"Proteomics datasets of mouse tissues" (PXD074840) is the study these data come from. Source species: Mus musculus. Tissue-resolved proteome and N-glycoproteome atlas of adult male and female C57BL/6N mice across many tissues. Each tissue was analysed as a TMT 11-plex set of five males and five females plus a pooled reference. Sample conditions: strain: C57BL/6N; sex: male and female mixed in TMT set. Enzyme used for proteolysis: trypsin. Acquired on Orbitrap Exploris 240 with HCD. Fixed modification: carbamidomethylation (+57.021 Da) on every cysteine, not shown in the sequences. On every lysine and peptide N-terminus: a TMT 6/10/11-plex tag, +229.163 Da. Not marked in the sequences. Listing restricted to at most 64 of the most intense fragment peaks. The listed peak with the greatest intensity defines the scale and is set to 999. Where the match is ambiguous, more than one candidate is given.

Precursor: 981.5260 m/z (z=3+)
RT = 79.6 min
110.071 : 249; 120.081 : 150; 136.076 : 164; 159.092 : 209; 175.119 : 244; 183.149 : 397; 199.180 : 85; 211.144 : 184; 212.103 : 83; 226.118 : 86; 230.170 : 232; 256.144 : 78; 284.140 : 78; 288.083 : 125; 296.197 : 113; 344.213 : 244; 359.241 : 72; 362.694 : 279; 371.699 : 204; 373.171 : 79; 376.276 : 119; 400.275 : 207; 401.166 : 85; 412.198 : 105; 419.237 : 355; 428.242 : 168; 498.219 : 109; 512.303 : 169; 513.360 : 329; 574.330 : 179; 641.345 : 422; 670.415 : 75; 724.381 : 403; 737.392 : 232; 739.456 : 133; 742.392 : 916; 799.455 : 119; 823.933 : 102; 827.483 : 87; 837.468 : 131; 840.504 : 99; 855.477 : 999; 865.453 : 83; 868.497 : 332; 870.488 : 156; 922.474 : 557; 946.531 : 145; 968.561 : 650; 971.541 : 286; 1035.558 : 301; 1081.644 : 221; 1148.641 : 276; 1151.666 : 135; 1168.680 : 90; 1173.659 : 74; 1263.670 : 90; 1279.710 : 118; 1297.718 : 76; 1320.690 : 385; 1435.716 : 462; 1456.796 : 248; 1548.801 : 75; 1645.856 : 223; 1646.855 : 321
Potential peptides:
1. NPAETLLLSEPLN(+0.98)GDLLGQYSQLAR (firm, 99%)
Mods: deamidation on N13; Chemical formula: C127[13C]4H213N32[15N]O43; Calculated monoisotopic mass: 2941.5600 Da; Precursor mass error: -1.3 ppm; Explained intensity: 66%; Bond coverage: 21 of 24; Source protein: Deaminated glutathione amidase (Nit1, Q8VDK1); Location: 90-114; Species: Mus musculus; Measured neutral mass: 2941.556 Da; Order not shown by the fragments: P2-A3, S21-Q22, L23-A24
Interpreted peaks: immonium Y = 136.076, y1 = 175.119, int. PL-CO = 183.149, int. PL = 211.144, tag ion = 230.170, int. N(+0.98)GD = 288.083, b1 = 344.213, y3 = 359.241, int. LN(+0.98)GD = 401.166, int. PLN(+0.98)GD = 498.219, b3 = 512.303, y5 = 574.330, b4 = 641.345, b5-H2O = 724.381, y6 = 737.392, b5 = 742.392, a6 = 827.483, b6-H2O = 837.468, b6 = 855.477, y7 = 865.453, y8 = 922.474, b7 = 968.561, y9 = 1035.558, b8 = 1081.644, y10 = 1148.641, b9 = 1168.680, y11 = 1263.670, b10-H2O = 1279.710, b10 = 1297.718, y12 = 1320.690, y13 = 1435.716, y14 = 1548.801, y15 = 1645.856, y15 13C = 1646.855